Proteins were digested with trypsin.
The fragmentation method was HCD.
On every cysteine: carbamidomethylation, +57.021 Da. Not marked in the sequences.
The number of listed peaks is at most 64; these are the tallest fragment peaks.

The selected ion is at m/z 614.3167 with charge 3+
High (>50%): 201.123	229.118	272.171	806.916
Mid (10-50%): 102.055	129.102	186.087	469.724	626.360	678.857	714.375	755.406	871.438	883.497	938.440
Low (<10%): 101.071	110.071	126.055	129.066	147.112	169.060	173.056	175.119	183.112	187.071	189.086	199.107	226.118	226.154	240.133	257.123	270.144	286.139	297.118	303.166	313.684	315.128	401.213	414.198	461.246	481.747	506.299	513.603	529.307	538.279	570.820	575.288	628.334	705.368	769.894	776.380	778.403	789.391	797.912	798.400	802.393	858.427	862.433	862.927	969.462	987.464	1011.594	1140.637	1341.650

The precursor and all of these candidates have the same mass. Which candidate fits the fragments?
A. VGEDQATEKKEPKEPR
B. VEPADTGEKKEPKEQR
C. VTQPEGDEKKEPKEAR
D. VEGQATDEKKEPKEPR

D
Matched b and y ions per candidate: 15 for A, 6 for B, 4 for C and 21 for D.

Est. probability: 0.99
Peak annotations: [(101.071, "immonium Q"), (102.055, "immonium E"), (169.060, "internal EG-H2O"), (175.119, "y1"), (186.087, "internal GQ"), (187.071, "internal EG"), (201.123, "a2"), (226.154, "internal PK"), (229.118, "b2"), (257.123, "internal GQA"), (272.171, "y2"), (286.139, "b3"), (297.118, "internal EGQ-H2O"), (313.684, "y5^2+"), (315.128, "internal EGQ"), (401.213, "y3"), (414.198, "b4"), (506.299, "y8^2+"), (529.307, "y4"), (538.279, "y14^3+"), (570.820, "y9^2+"), (626.360, "y5"), (628.334, "y10^2+"), (678.857, "y11^2+"), (705.368, "y12-H2O^2+"), (714.375, "y12^2+"), (755.406, "y6"), (769.894, "y13-NH3^2+"), (776.380, "b14-H2O^2+"), (778.403, "y13^2+"), (797.912, "y14-H2O^2+"), (798.400, "y14-NH3^2+"), (806.916, "y14^2+"), (862.433, "y15-H2O^2+"), (862.927, "y15-NH3^2+"), (871.438, "y15^2+"), (883.497, "y7"), (1011.594, "y8"), (1140.637, "y9")]